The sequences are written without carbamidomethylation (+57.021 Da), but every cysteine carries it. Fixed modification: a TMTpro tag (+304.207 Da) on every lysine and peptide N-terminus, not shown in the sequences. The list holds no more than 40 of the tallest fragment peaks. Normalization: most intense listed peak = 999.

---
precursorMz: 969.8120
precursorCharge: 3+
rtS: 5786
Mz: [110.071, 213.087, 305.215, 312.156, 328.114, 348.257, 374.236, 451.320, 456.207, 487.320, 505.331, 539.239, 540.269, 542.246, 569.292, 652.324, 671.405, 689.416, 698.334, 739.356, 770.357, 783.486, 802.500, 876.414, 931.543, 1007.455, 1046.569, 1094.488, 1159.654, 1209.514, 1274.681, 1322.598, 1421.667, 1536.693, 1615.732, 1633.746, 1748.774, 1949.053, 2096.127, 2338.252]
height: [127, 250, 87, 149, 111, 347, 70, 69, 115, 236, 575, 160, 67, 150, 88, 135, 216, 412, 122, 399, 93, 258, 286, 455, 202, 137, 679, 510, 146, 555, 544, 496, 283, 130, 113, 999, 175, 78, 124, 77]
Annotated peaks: 539.239 -> y4 | 652.324 -> y5 +L | 739.356 -> y6 +S | 876.414 -> y7 +H | 1007.455 -> y8 +M | 1094.488 -> y9 +S | 1209.514 -> y10 +D | 1322.598 -> y11 +L | 1421.667 -> y12 +V | 1536.693 -> y13 +D | 1633.746 -> y14 +P | 1748.774 -> y15 +D | 505.331 -> b2 +SL | 689.416 -> b4 +PS | 802.500 -> b5 +L | 931.543 -> b6 +E | 1046.569 -> b7 +D | 1159.654 -> b8 +I | 1274.681 -> b9 +D | 1615.732 -> y14-H2O | 487.320 -> b2-H2O | 671.405 -> b4-H2O | 213.087 -> int(DP) | 312.156 -> int(PDV) | 328.114 -> int(DPD) | 540.269 -> int(PDVLD) | 542.246 -> int(PSLED) | 110.071 -> Imm-H | 305.215 -> tag ion
Top hit: SLPSLEDIDPDVLDSMHSLGCFR
Posterior probability: 99%
Elemental formula: C119[13C]7H200N30[15N]2O42S2
Mass error: +0.9 ppm
Matched intensity: 86%
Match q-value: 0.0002
Protein match: Serine/threonine-protein kinase BRSK2 (Brsk2, D3ZML2)
Taxon: Rattus norvegicus
Measured neutral mass: 2906.414 Da
Order not shown by the fragments: S1-L2, P3-S4, G20-R23

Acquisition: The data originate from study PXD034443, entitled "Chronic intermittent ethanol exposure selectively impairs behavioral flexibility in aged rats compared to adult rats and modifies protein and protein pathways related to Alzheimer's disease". Sample organism: Rattus norvegicus. Sample conditions: material: hippocampus; time: young adult (8 weeks old at start); tmt mix: ethanol gavage and water gavage rats; fraction: 23. Peptides were produced with trypsin as the protease. The mass spectrometer used for acquisition was Q Exactive HF.